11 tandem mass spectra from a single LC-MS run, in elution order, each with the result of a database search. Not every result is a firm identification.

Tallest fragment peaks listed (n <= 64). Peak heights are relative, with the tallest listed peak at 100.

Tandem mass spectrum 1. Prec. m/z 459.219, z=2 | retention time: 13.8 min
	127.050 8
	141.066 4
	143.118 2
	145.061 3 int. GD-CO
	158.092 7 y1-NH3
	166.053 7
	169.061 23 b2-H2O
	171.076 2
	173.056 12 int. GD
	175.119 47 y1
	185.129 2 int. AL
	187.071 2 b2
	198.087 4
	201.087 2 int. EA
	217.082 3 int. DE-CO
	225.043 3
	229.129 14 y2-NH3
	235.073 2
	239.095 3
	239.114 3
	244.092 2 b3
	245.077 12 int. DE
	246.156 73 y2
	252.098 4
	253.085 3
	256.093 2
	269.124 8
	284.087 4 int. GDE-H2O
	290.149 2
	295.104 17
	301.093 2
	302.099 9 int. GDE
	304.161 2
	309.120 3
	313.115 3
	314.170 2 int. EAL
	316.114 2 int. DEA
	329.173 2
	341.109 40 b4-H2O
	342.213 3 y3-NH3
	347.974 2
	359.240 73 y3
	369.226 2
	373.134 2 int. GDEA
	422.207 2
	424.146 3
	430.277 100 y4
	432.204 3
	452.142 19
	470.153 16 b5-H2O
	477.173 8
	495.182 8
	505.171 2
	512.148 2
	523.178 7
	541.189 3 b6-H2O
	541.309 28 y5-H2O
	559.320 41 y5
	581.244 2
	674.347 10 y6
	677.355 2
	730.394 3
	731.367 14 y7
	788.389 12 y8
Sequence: EGGDEALAR
Match probability: 0.99
Modified residues: none
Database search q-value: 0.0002
Neutral mass: 916.423 Da

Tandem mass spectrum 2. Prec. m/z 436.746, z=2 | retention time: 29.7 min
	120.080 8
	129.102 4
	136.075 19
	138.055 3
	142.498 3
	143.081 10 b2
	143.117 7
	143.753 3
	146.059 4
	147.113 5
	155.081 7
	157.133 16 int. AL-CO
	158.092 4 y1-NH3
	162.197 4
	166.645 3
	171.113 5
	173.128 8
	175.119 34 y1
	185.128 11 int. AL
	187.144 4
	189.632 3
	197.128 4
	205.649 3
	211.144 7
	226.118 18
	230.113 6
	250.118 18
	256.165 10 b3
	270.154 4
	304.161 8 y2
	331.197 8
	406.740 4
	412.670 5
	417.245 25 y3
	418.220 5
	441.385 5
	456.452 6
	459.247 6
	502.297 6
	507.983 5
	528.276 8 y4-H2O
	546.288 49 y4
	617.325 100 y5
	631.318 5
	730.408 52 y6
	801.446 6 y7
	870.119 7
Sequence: AALAEIER
Match probability: 0.90
Other contenders: AALAELER 0.10
Mass alone cannot separate the I and L versions.
Modified residues: none
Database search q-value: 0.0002
Neutral mass: 871.477 Da

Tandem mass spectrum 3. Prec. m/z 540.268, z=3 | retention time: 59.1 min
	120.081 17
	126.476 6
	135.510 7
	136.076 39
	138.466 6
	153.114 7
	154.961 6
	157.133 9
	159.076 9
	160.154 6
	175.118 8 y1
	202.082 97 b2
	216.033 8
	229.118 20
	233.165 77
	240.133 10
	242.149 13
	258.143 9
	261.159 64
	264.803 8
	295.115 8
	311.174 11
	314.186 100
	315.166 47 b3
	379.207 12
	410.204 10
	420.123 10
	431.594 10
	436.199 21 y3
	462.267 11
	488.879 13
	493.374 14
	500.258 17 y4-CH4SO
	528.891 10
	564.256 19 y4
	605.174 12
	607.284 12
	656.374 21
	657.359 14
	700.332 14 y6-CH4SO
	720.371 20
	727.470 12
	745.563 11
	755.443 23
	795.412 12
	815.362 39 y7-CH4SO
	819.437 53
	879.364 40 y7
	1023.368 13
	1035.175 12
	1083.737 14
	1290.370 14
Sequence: SNIIQALDAEQM[Oxidation]NR
Match probability: 0.90
Modified residues: oxidation on M12
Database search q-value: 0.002
Neutral mass: 1617.782 Da

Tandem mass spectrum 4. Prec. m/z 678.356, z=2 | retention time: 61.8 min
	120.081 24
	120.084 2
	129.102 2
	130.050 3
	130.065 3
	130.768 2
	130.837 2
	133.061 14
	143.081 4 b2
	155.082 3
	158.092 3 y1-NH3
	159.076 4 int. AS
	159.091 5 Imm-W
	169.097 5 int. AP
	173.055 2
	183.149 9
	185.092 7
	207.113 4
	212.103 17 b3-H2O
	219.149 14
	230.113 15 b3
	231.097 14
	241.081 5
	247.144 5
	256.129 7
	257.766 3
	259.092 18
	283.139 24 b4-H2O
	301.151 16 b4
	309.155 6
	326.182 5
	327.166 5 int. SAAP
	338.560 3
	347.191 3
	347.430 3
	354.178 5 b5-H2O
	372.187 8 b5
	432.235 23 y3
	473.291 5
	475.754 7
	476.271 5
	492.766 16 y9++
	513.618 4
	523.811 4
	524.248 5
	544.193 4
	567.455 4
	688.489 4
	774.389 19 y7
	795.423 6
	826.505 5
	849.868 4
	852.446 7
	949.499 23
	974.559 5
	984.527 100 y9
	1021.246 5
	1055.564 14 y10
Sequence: AASAAPLGVADWAR
Match probability: 0.90
Modified residues: none
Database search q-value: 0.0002
Neutral mass: 1354.697 Da

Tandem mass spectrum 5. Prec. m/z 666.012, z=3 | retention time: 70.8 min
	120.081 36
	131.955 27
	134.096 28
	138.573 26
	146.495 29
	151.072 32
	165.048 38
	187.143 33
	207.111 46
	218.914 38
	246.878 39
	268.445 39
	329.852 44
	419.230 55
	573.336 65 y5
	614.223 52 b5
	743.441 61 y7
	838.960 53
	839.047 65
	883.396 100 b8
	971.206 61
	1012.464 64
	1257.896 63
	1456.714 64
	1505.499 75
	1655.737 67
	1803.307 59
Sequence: MHSEEVAVQLEAVANQIK
Match probability: 0.60
Neutral mass: 1995.014 Da

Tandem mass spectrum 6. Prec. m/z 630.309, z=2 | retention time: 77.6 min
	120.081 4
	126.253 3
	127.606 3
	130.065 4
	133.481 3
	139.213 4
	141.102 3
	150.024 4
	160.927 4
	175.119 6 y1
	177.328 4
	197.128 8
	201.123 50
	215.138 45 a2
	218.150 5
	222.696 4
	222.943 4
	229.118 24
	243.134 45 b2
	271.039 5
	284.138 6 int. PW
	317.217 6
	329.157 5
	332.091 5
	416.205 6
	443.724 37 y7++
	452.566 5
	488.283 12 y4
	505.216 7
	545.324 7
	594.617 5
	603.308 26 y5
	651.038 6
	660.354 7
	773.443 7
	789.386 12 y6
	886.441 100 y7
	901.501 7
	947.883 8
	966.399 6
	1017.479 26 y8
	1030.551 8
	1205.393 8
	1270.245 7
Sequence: EIMPWDLAER
Match probability: 0.99
Modified residues: none
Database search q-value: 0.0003
Neutral mass: 1258.603 Da
Probably co-isolated: DLEGAIDEVVAK (2+), giving y2 218.150, b2 229.118, y3 317.217, y6 660.354, y7 773.443, y9 901.501

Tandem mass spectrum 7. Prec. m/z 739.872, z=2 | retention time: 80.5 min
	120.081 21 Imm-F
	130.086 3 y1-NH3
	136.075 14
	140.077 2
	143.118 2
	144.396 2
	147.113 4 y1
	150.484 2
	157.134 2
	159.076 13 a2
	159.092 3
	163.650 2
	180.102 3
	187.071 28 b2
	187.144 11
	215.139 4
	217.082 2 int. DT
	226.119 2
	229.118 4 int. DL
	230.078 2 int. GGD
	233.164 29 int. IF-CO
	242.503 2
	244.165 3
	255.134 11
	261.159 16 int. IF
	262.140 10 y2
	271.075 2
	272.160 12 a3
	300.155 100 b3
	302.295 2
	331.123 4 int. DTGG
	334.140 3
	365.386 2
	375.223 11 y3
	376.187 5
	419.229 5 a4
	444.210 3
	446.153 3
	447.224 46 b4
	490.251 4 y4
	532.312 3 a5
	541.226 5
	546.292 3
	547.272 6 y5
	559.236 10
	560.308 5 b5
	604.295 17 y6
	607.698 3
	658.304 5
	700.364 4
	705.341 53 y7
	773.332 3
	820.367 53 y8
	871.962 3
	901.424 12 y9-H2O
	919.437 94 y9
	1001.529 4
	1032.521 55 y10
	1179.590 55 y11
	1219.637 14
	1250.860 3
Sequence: DAIFIVDTGGDLDK
Match probability: 0.99
Modified residues: none
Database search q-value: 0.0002
Neutral mass: 1477.729 Da

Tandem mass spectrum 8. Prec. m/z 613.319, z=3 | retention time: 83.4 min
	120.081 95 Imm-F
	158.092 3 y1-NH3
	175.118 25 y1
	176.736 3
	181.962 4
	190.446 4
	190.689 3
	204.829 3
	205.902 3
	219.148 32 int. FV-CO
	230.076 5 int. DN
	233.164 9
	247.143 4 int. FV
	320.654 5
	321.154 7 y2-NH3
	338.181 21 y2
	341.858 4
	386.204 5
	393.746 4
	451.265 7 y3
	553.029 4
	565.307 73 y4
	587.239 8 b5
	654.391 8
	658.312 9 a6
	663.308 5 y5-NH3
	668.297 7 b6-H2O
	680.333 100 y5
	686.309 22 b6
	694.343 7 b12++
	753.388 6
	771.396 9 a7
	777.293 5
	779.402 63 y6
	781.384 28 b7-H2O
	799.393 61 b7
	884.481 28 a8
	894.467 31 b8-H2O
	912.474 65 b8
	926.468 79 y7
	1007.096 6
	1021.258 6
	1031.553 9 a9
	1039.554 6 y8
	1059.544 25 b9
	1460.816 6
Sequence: EEGRDVLLFVDNIYR
Match probability: 0.99
Modified residues: none
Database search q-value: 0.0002
Neutral mass: 1836.935 Da

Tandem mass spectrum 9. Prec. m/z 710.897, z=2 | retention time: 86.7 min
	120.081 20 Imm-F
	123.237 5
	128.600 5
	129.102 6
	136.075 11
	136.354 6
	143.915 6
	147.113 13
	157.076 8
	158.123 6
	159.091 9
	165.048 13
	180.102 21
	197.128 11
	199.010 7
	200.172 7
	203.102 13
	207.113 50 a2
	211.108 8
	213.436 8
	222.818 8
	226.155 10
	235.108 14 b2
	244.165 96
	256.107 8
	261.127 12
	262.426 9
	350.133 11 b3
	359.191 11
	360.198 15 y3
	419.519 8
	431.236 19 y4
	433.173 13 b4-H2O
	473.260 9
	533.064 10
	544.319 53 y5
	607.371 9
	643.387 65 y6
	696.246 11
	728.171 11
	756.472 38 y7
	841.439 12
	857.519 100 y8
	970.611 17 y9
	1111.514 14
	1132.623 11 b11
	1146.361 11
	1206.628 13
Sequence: SFDTLTLVLAANR
Match probability: 0.99
Modified residues: none
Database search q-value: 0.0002
Neutral mass: 1419.779 Da

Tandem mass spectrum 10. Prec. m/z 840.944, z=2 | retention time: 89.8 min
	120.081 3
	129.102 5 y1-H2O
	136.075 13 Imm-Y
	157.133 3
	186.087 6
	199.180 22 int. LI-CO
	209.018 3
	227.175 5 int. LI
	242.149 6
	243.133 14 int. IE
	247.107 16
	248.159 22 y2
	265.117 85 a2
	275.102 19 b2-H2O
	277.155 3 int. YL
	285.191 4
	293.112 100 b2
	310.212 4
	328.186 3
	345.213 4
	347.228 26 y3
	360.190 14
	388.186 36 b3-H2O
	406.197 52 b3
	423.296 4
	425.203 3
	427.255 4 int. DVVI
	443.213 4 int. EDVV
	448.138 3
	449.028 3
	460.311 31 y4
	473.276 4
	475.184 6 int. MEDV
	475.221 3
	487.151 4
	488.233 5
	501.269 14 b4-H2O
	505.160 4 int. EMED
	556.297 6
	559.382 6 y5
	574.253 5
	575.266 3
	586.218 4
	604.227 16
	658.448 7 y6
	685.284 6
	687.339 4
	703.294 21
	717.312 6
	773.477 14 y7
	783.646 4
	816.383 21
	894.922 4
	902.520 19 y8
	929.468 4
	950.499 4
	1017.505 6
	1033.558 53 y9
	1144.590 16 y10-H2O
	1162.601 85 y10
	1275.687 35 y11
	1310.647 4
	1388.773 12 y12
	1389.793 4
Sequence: EYLIEMEDVVIVTK
Match probability: 0.99
Modified residues: none
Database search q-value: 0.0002
Neutral mass: 1679.873 Da

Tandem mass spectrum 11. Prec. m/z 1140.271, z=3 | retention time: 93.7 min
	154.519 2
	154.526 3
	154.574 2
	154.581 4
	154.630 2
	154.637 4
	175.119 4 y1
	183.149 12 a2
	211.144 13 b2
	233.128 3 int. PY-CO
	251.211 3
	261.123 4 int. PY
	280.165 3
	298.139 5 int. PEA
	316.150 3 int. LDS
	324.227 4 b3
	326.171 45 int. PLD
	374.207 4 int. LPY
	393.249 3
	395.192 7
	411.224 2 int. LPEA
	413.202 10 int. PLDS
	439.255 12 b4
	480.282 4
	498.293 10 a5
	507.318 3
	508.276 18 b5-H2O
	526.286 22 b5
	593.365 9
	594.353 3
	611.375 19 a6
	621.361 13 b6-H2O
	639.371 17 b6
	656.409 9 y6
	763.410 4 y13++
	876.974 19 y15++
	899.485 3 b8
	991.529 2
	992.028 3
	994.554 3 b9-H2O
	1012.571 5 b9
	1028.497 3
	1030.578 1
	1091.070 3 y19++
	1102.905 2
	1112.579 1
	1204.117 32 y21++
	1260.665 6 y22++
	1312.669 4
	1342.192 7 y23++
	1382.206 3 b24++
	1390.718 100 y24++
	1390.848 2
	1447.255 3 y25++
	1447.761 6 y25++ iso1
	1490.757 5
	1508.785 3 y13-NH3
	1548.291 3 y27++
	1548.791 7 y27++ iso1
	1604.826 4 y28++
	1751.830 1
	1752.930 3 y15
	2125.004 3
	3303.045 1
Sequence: LPLDSLPYLPEAELDQVPERNPFEPVATLR
Match probability: 0.90
Modified residues: none
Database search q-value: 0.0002
Neutral mass: 3417.791 Da

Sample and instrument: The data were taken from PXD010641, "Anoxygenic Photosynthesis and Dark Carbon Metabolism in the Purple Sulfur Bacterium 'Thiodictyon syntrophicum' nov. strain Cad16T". The sample is from Candidatus Thiodictyon syntrophicum str. Cad16. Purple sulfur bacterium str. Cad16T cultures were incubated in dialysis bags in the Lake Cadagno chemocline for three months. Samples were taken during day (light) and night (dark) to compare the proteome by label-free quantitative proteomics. The sample: strain: Cad16T; genome: GCA_002813775.1; material: cells from in situ dialysis bag culture; medium: autotrophic Pfennig's medium II; setting: Lake Cadagno chemocline, in situ. Enzymatic digestion was performed using trypsin. Mass spectrometer: Q Exactive. Fragmentation method: HCD.